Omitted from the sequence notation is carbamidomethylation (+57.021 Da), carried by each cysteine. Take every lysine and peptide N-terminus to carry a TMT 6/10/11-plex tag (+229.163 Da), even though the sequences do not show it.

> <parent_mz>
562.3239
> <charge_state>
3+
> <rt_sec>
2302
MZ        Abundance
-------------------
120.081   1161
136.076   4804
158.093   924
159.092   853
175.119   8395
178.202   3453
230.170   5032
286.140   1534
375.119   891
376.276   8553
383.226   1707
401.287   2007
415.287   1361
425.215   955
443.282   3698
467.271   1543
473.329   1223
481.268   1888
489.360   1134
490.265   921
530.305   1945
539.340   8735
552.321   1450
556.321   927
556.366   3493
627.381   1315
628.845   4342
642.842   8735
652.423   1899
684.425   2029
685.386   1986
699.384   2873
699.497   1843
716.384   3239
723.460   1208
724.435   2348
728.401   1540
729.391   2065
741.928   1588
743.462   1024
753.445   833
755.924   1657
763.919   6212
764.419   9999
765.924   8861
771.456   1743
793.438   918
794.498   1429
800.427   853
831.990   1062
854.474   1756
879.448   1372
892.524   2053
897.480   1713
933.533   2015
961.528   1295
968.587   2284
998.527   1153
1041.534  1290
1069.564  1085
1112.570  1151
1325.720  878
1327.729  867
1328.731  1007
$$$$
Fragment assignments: no ion series assigned
Peptide call: no peptide assigned

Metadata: Source organism: Mus musculus. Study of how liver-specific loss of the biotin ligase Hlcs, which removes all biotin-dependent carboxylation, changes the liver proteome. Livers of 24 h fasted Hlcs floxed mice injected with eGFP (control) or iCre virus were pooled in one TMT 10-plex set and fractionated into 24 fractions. Sample details: run type: fraction series; material: liver; genotype: Hlcs floxed; time: 24 h fasted; tmt mix: eGFP-injected control and iCre-injected Hlcs liver knockout; fraction: 1. Proteins were cut into peptides with trypsin. Run on Orbitrap Fusion Lumos, fragmented with HCD.